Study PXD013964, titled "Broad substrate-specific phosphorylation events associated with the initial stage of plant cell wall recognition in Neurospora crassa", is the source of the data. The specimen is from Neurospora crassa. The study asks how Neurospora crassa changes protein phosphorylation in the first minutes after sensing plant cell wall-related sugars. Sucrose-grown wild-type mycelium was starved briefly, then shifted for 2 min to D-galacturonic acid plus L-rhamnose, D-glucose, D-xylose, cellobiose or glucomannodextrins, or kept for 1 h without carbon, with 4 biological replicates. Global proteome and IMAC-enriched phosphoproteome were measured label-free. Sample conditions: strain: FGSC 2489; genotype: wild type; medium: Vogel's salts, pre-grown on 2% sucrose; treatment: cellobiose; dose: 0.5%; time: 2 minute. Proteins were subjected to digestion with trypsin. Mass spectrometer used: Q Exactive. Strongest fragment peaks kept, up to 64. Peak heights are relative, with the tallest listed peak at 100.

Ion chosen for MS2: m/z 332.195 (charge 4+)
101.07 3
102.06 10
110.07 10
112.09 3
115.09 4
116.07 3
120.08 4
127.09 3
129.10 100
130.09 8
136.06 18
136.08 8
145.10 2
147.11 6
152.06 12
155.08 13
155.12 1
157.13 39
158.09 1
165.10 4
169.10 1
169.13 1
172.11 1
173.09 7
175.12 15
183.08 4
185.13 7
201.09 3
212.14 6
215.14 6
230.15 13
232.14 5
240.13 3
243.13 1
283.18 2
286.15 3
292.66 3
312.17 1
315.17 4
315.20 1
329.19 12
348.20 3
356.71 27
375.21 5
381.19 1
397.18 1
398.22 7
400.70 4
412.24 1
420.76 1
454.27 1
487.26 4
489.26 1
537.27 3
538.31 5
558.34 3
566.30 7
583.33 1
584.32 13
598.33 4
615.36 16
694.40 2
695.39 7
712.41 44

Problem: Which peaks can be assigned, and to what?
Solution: 147.11 (y1) | 315.20 (y3) | 558.34 (y5) | 615.36 (y6) | 712.41 (y7) | 356.71 (y7++) | 420.76 (y8++) | 185.13 (b2) | 129.10 (y1-H2O) | 130.09 (y1-NH3) | 454.27 (y4-NH3) | 598.33 (y6-NH3) | 694.40 (y7-H2O) | 695.39 (y7-NH3) | 348.20 (y7-NH3++) | 412.24 (y8-NH3++) | 157.13 (a2) | 398.22 (internal-PGSR) | 566.30 (internal-PGSRPA) | 102.06 (E immonium) | 112.09 (R-NH3 immonium)

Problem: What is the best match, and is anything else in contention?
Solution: ALEATKPGSRPAK, very strong, 99%

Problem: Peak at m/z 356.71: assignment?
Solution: The signal at m/z 356.71 corresponds to y7++, namely the last 7 residues (PGSRPAK), charge 2+.

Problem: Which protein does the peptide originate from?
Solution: Disulfide isomerase (NCU06344, Q7S9W2), residues 159 to 171.

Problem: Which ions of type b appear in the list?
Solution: b2.